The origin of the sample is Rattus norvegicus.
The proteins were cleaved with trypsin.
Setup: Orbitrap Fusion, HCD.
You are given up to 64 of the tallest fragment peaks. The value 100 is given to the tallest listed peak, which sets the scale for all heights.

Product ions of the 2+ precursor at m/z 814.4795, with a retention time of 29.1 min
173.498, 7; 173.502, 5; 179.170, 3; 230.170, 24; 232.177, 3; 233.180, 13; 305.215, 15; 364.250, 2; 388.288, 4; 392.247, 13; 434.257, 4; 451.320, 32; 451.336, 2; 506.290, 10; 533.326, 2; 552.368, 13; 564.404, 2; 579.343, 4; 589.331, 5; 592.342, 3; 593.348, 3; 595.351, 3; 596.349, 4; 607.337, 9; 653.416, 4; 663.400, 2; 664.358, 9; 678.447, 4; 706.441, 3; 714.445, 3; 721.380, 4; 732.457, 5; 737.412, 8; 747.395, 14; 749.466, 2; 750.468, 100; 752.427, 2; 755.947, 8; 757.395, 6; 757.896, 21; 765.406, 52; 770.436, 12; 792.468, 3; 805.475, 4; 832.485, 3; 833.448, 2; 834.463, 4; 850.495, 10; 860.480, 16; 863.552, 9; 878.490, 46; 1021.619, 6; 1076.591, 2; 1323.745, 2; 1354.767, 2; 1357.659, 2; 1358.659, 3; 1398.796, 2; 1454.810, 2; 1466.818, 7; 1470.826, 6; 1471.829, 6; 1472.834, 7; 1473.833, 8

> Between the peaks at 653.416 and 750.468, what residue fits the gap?
The distance between the peaks is 97.052, which fits the residue mass of proline (P), 97.053.

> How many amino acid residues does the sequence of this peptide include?
Residue count: 10.

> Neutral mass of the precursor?
1626.944 Da, which is the difference m/z − 1.00728 multiplied by 2.

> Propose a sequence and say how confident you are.
(tmtpro)-SNTGTIPTTK(tmtpro)
Estimated probability: 99%

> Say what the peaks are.
y_1 +K(tmtpro) 451.320, y_2 +T 552.368, y_3 +T 653.416, y_4 +P 750.468, y_5 +I 863.552, y_7 +GT 1021.619, b_1 +(tmtpro)-S 392.247, b_2 +N 506.290, b_3 +T 607.337, b_4 +G 664.358, b_5 +T 765.406, b_6 +I 878.490, b_8 +PT 1076.591, y_4-18 732.457, b_3-18 589.331, b_5-18 747.395, b_6-18 860.480, a_1 364.250, a_3 579.343, a_5 737.412, a_6 850.495, p-18^2 805.475, cleaved tag 305.215

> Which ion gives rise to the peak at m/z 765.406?
m/z 765.406 = b_5; the first 5 residues (SNTGT), charge 1+.

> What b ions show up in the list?
b1, b2, b3, b4, b5, b6 and b8.